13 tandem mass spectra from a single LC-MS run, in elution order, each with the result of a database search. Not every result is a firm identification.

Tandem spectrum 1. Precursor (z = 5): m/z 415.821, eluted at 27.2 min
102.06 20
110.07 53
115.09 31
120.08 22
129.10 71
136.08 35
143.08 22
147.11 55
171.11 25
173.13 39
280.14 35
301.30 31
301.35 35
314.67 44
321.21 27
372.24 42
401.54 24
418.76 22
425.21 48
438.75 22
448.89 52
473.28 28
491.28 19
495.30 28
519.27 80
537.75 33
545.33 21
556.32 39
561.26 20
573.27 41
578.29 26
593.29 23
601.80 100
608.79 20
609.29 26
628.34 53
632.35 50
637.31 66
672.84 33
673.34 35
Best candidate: AAHPAAIVAAGGGDRDREVGGK (highly likely)
PTMs: none
Calculated monoisotopic mass: 2074.0668 Da
Organism: Mus musculus
Neutral mass: 2074.069 Da
Ions assigned: y12++ at 601.80, b6+ at 519.27, y1-H2O+ at 129.10, y13++ at 637.31, y1+ at 147.11, y6-NH3+ at 628.34, imm(H) at 110.07, y14+++ at 448.89, b7+ at 632.35, y13+++ at 425.21, y6-NH3++ at 314.67, b3+ at 280.14, y14++ 13C at 673.34, y14++ at 672.84, a2+ at 115.09, VA internal at 171.11, y12+++ at 401.54, y12-NH3++ at 593.29, b2+ at 143.08, imm(E) at 102.06

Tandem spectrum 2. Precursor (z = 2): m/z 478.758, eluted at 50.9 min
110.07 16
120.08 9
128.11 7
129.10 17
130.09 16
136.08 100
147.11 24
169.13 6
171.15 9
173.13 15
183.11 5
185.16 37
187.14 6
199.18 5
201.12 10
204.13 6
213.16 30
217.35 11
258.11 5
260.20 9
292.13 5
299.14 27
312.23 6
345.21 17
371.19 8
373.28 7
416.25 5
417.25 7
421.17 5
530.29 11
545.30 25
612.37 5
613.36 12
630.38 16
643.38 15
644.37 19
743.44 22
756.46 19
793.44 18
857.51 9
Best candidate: YYQELLK (almost certain)
PTMs: none
Calculated monoisotopic mass: 955.5015 Da
Organism: Mus musculus
Neutral mass: 955.501 Da
Ions assigned: imm(Y) at 136.08, a2+ at 299.14, y1+ at 147.11, y6+ at 793.44, y1-H2O+ at 129.10, y5+ at 630.38, y1-NH3+ at 130.09, y5-NH3+ at 613.36, y2+ at 260.20, QEL internal at 371.19, y3+ at 373.28, y5-H2O+ at 612.37, YQE internal at 421.17
Probable second peptide in the scan: LVVVGAGGVGK (2+, m/z 478.30): y2+ at 204.13, b2+ at 213.16, b3+ at 312.23, y5+ at 417.25, y7+ at 545.30, y8+ at 644.37, y9+ at 743.44

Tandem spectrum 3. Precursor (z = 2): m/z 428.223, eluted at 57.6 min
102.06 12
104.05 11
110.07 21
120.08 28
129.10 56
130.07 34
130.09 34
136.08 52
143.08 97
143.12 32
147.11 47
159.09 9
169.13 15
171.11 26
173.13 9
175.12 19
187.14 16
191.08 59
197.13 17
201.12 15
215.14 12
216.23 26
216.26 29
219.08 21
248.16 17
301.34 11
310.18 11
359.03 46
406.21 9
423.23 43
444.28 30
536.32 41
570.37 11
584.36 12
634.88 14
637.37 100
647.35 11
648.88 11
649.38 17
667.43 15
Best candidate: SMTLFTR (almost certain)
PTMs: none
Calculated monoisotopic mass: 854.4320 Da
Organism: Mus musculus
Neutral mass: 854.431 Da
Ions assigned: y5+ at 637.37, a2+ at 191.08, y3+ at 423.23, y4+ at 536.32, imm(F) at 120.08, b2+ at 219.08, y1+ at 175.12, imm(M) at 104.05, y3-NH3+ at 406.21

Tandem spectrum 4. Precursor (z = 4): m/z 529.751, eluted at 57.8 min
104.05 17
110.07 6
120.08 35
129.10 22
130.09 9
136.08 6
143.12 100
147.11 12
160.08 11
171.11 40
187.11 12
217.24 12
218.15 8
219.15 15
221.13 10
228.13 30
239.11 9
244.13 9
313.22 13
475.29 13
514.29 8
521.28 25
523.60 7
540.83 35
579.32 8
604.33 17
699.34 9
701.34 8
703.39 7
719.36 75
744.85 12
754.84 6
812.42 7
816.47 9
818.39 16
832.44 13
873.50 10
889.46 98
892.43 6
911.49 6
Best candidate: MTTFFSHNFNEDRWRK (highly likely)
PTMs: none
Calculated monoisotopic mass: 2114.9745 Da
Organism: Mus musculus
Neutral mass: 2114.975 Da
Ions assigned: y6+ at 889.46, imm(F) at 120.08, y1-H2O+ at 129.10, imm(M) at 104.05, y12++ at 818.39, y1+ at 147.11, y11++ at 744.85, y1-NH3+ at 130.09, y10++ at 701.34, imm(H) at 110.07
Probable second peptide in the scan: GLGLDESGLAK (2+, m/z 530.29): b2+ at 171.11, y2+ at 218.15, b3+ at 228.13, y5+ at 475.29, y6+ at 604.33, y7+ at 719.36, y8+ at 832.44

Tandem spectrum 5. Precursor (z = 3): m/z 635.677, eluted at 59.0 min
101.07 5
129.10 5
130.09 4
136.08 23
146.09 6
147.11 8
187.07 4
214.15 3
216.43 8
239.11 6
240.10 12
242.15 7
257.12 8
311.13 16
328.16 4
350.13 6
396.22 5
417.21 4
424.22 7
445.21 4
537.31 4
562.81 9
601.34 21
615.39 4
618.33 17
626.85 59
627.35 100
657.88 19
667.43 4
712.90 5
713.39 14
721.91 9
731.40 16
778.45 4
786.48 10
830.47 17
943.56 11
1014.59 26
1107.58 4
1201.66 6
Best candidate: EGYLQIGATTQQAQRLK (almost certain)
PTMs: none
Calculated monoisotopic mass: 1904.0116 Da
Neutral mass: 1904.009 Da
Ions assigned: imm(Y) at 136.08, y11++ at 601.34, y12++ at 657.88, y13-NH3++ at 713.39, y13++ at 721.91, y1+ at 147.11, IGA internal at 242.15, y11+ at 1201.66, b3+ at 350.13, imm(Q) at 101.07, y1-H2O+ at 129.10, y13-H2O++ at 712.90, y5+ at 615.39, QQA internal at 328.16, y9++ at 537.31, b4-H2O+ at 445.21, y1-NH3+ at 130.09, b2+ at 187.07, y14++ at 778.45

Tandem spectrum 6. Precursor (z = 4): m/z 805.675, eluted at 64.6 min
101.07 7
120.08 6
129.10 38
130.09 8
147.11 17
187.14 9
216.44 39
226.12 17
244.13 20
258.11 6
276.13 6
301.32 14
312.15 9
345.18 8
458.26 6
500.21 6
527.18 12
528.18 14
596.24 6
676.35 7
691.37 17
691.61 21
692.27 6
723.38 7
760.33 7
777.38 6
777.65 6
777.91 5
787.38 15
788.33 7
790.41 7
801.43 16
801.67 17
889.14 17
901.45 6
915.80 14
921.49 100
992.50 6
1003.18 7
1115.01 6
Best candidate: LTDKPPLLIHEDNSARIERVMDNNTTVK (about even)
Neutral mass: 3218.671 Da
Ions assigned: y24+++ at 921.49, y1-H2O+ at 129.10, parent-NH3++++ 13C at 801.67, y1+ at 147.11, y23+++ at 889.14, parent-NH3++++ at 801.43, a2+ at 187.14, b3-H2O+ at 312.15, y1-NH3+ at 130.09, TDK internal at 345.18, y6+ at 676.35, b4+ at 458.26

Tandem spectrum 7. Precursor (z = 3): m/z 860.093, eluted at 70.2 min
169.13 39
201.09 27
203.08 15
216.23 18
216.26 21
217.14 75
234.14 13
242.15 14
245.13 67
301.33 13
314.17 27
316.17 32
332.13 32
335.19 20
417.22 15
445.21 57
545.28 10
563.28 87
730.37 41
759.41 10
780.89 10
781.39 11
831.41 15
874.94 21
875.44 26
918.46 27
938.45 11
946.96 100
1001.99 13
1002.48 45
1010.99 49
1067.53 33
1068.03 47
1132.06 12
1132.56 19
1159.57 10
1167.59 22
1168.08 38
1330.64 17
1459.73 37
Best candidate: IMAELQGSSTTPQTSRMPVPMTSK (almost certain)
PTMs: none
Calculated monoisotopic mass: 2577.2601 Da
Organism: Mus musculus
Neutral mass: 2577.257 Da
Ions assigned: y18++ at 946.96, y5+ at 563.28, a2+ at 217.14, b2+ at 245.13, b4+ at 445.21, y19++ at 1010.99, y20++ 13C at 1068.03, y19-NH3++ at 1002.48, y13++ at 730.37, y13+ at 1459.73, y20++ at 1067.53, b3+ at 316.17, MAE internal at 332.13, AEL internal at 314.17, y17++ at 918.46, AE internal at 201.09, y16++ 13C at 875.44, y16++ at 874.94, y3+ at 335.19, y21++ 13C at 1132.56, MA internal at 203.08, y15++ at 831.41, LQ internal at 242.15, y19-H2O++ at 1001.99, y2+ at 234.14, y21++ at 1132.06, y14++ 13C at 781.39, y18-NH3++ at 938.45, y5-H2O+ at 545.28, y7+ at 759.41, y14++ at 780.89

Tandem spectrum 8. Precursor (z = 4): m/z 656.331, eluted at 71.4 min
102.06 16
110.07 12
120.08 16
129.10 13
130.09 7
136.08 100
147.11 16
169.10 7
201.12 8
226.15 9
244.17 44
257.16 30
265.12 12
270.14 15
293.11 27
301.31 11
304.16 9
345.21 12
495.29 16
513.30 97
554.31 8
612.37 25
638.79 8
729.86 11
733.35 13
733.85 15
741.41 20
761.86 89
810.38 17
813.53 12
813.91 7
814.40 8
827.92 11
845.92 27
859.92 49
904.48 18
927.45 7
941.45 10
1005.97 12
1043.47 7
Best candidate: VFGLHSVSRGM[Oxidation]YDGPVYEVPATPK (almost certain)
PTMs: oxidation on M11
Calculated monoisotopic mass: 2621.2948 Da
Organism: Mus musculus
Neutral mass: 2621.295 Da
Ions assigned: imm(Y) at 136.08, y5+ at 513.30, b14++ at 761.86, b16++ at 859.92, y2+ at 244.17, y5++ at 257.16, YE internal at 293.11, y6+ at 612.37, y7+ at 741.41, y8+ at 904.48, b15++ at 810.38, y5-H2O+ at 495.29, y1+ at 147.11, imm(F) at 120.08, imm(E) at 102.06, b13++ 13C at 733.85, PAT internal at 270.14, y1-H2O+ at 129.10, b13++ at 733.35, b18++ at 1005.97, imm(H) at 110.07, YE-CO internal at 265.12, y3+ at 345.21, b17++ at 941.45, b3+ at 304.16, y2-H2O+ at 226.15, b5+ at 554.31, y1-NH3+ at 130.09, PA internal at 169.10

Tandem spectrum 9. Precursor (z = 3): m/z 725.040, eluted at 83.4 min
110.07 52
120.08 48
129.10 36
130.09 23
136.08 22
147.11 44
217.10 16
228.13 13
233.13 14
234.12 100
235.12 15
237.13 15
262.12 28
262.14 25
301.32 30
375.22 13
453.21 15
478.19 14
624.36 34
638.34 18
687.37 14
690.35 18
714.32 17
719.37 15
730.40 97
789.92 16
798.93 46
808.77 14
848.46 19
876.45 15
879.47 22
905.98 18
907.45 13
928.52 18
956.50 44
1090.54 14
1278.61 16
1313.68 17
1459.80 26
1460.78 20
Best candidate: NFTDVHPDYGARIQALLDK (almost certain)
PTMs: none
Calculated monoisotopic mass: 2172.0964 Da
Organism: Mus musculus
Neutral mass: 2172.098 Da
Ions assigned: a2+ at 234.12, y13++ at 730.40, imm(H) at 110.07, imm(F) at 120.08, y14++ at 798.93, b17++ at 956.50, y1+ at 147.11, y1-H2O+ at 129.10, y11++ at 624.36, b2+ at 262.12, y13+ at 1459.80, y2+ at 262.14, y1-NH3+ at 130.09, imm(Y) at 136.08, y15++ at 848.46, y16++ at 905.98, b6+ at 714.32, y14-H2O++ at 789.92, VH internal at 237.13, parent-NH3+++ at 719.37, TDVH internal at 453.21, b4+ at 478.19, y3+ at 375.22

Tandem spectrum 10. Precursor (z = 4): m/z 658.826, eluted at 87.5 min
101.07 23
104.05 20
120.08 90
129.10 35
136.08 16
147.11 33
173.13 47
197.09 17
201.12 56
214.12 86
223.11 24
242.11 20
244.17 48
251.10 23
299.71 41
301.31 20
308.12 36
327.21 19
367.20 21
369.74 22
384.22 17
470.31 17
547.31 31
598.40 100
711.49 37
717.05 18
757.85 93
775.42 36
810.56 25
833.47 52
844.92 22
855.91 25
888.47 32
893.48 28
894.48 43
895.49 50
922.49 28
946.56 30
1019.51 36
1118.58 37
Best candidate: MADLHAVPRGMYDGPVFDLTTTPK (highly likely)
PTMs: none
Calculated monoisotopic mass: 2631.2825 Da
Organism: Mus musculus
Neutral mass: 2631.275 Da
Ions assigned: b14++ at 757.85, imm(F) at 120.08, y2+ at 244.17, y7+ at 775.42, y1-H2O+ at 129.10, y1+ at 147.11, y5+ at 547.31, y8+ at 922.49, b16++ at 855.91, imm(M) at 104.05, y3-H2O+ at 327.21, imm(Y) at 136.08

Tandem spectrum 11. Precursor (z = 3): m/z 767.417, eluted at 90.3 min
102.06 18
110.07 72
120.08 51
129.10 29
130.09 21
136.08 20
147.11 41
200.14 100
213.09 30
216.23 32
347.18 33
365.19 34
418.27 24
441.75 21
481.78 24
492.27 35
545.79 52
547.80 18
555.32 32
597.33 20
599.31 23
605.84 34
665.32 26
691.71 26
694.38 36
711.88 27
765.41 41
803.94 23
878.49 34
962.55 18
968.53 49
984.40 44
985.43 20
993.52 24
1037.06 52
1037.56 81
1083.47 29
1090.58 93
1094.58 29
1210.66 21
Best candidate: NIHGIRTGLFTPDLAFEATVK (almost certain)
PTMs: none
Calculated monoisotopic mass: 2299.2325 Da
Neutral mass: 2299.229 Da
Ions assigned: a2+ at 200.14, y10+ at 1090.58, imm(H) at 110.07, y19++ at 1037.06, y10++ at 545.79, imm(F) at 120.08, y18++ at 968.53, y1+ at 147.11, y7+ at 765.41, y6+ at 694.38, y8+ at 878.49, b11++ at 605.84, b3+ at 365.19, b3-H2O+ at 347.18, b10++ at 555.32, PD internal at 213.09, y1-H2O+ at 129.10, b13++ at 711.88, y19+++ at 691.71, y9+ at 993.52, y4+ at 418.27, b9++ at 481.78, b15++ at 803.94, y1-NH3+ at 130.09, b11+ at 1210.66, imm(E) at 102.06, b9+ at 962.55
Probable second peptide in the scan: YRYQDEEVLPPEHISPQVTNEVLGPELVHVSEK (5+, m/z 766.99): y5+ at 599.31, y9+ at 1037.56, b8+ at 1083.47, y10+ at 1094.58

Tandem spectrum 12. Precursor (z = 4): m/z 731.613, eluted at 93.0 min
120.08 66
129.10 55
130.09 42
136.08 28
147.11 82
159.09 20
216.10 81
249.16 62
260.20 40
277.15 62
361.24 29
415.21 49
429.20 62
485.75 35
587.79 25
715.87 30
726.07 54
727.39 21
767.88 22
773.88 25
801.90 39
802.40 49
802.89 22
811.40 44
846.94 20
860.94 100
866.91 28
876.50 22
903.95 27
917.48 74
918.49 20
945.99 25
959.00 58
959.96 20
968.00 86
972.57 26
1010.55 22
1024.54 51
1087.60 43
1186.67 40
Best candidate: GRTNHSGFLFGFGDGGGGPTQTMLDRLK (highly likely)
PTMs: none
Calculated monoisotopic mass: 2922.4195 Da
Organism: Mus musculus
Neutral mass: 2922.423 Da
Ions assigned: y1+ at 147.11, imm(F) at 120.08, b8++ at 429.20, y1-H2O+ at 129.10, y16++ 13C at 802.40, y9-H2O+ at 1087.60, y1-NH3+ at 130.09, y2+ at 260.20, y16++ at 801.90, b9++ at 485.75, y14++ at 715.87, y18++ at 903.95, b11++ at 587.79, y7+ at 876.50

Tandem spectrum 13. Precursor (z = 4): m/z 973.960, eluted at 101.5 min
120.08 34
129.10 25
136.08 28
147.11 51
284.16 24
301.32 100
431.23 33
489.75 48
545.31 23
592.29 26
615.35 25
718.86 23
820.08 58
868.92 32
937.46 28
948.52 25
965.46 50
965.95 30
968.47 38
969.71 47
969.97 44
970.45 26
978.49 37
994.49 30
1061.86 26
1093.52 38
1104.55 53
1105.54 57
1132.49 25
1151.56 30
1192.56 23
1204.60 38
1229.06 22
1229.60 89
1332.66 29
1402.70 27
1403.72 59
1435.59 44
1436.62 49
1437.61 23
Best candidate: ETEARDEMGLSSEPNFILHWNPFVDGANTGRSTSK (about even)
Neutral mass: 3891.811 Da
Ions assigned: y22++ at 1229.60, y22+++ at 820.08, y1+ at 147.11, y10++ at 489.75, parent-NH3++++ at 969.71, b13+ at 1435.59, y11+ at 1093.52, y10+ at 978.49, imm(F) at 120.08, y16++ at 868.92, y17++ at 937.46, y1-H2O+ at 129.10, b10+ at 1132.49, y14++ at 718.86, b21++ at 1229.06

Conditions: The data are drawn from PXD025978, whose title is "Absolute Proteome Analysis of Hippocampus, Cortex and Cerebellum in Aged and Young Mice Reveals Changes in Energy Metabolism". Sample origin: Mus musculus. Sample details: strain: C57BL/10J; extract: SDS lysate, MED FASP LysC and trypsin digest. Proteins were subjected to digestion with trypsin. Setup: Q Exactive HF, HCD.